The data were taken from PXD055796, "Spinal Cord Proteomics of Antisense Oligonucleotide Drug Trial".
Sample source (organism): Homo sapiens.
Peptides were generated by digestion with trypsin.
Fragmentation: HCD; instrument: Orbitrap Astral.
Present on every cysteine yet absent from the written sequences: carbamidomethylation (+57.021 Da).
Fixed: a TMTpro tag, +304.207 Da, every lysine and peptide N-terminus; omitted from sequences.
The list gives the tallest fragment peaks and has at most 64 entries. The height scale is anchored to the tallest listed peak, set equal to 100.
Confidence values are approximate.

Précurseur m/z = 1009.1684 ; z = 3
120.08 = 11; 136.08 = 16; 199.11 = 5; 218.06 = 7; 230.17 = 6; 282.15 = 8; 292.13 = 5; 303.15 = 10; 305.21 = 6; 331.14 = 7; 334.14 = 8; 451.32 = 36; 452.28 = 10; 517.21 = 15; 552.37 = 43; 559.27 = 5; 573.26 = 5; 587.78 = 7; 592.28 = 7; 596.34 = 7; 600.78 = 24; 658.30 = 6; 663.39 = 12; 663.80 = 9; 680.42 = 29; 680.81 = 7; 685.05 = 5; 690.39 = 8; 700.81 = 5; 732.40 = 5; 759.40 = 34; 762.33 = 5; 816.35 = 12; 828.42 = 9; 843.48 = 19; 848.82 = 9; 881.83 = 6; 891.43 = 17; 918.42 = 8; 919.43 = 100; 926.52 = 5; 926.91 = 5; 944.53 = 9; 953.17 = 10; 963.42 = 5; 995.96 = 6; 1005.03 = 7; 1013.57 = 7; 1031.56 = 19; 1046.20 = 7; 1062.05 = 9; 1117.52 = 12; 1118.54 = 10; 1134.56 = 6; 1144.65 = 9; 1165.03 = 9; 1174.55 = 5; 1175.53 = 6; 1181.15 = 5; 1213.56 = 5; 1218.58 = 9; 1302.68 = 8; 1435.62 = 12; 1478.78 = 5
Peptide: FGSYCPTTCGIADFLSTYQTK - 99%
Formula: C123[13C]14H207N27[15N]4O41S2
Theoretical neutral mass: 3024.4858 Da
Precursor mass error: -0.8 ppm
From protein: Fibrinogen gamma chain (FGG, P02679)
Precursor neutral mass: 3024.483 Da
Residues the ladder does not order: G2-S3, P6-T7, C9-G10, I11-F14
Fragment assignments: 451.32 -> y1, 552.37 -> y2, 680.42 -> y3, 843.48 -> y4, 944.53 -> y5, 1031.56 -> y6, 1144.65 -> y7, 452.28 -> b1, 596.34 -> b3, 759.40 -> b4, 919.43 -> b5, 1117.52 -> b7, 1218.58 -> b8, 1435.62 -> b10, 663.39 -> y3-NH3, 926.52 -> y5-H2O, 891.43 -> a5, 199.11 -> int PT, 218.06 -> int CG, 292.13 -> int YQ, 331.14 -> int CGI, 334.14 -> int ADF, 517.21 -> int PTTCG, 120.08 -> immonium F, 136.08 -> immonium Y, 305.21 -> intact tag